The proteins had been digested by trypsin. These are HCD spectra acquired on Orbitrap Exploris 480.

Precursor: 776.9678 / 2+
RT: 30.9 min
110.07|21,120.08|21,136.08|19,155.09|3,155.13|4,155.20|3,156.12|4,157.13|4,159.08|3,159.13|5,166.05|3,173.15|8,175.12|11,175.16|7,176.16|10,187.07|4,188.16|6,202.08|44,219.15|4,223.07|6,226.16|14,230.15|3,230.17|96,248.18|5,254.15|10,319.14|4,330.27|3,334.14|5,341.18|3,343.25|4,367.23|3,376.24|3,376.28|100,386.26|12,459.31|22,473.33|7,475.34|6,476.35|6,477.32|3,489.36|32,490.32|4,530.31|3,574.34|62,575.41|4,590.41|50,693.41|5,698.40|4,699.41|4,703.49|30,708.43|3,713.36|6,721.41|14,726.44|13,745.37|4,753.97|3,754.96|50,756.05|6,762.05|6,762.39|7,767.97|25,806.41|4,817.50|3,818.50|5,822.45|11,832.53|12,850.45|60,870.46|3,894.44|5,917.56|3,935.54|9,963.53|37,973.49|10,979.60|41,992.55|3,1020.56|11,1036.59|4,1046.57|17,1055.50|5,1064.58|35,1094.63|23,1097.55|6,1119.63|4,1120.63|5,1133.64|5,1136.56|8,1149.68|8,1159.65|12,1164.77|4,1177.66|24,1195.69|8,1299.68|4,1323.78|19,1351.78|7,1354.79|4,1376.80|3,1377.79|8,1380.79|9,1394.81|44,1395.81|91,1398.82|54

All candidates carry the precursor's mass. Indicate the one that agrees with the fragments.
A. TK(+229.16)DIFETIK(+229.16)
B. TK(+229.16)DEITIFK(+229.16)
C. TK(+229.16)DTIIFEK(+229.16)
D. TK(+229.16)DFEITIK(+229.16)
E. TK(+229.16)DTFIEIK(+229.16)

TK(+229.16)DFEITIK(+229.16), option D. The counts of b and y ions that match are 11 for A, 7 for B, 7 for C, 15 for D and 11 for E.

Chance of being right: 0.99
Fragment annotation: {"Imm-F": 120.08, "tag ion": 230.17, "y1": 376.28, "b2": 459.31, "y2": 489.36, "b3": 574.34, "y3": 590.41, "a4": 693.41, "y4": 703.49, "b4": 721.41, "y8^2": 726.44, "p-H2O^2": 767.97, "a5": 822.45, "y5": 832.53, "b5": 850.45, "a6": 935.54, "b6": 963.53, "y6": 979.60, "a7": 1036.59, "b7-H2O": 1046.57, "b7": 1064.58, "y7": 1094.63, "b8-H2O": 1159.65, "b8": 1177.66}